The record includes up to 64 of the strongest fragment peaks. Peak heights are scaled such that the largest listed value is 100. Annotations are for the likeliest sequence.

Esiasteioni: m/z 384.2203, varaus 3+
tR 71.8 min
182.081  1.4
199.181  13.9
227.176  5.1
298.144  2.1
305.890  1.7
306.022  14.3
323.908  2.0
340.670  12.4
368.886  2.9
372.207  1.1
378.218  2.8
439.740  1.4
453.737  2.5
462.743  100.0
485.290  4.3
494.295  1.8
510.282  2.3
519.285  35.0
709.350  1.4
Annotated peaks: 182.081 (y1), 709.350 (y5), 462.743 (y7++), 519.285 (y8++), 227.176 (b2), 485.290 (b8++), 453.737 (y7-H2O++), 510.282 (y8-H2O++), 199.181 (a2), 378.218 (p-H2O+++)
ID: LISKIREEY (prob. 70%); alternatively LLSKIREEY (prob. 25%)
These differ only by I and L, which have the same mass.
Observed mass: 1149.639 Da

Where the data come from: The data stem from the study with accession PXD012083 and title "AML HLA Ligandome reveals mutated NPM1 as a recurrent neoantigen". Sample organism: Homo sapiens. The peptides went into the measurement without being digested by a protease. Precursors were fragmented using CID.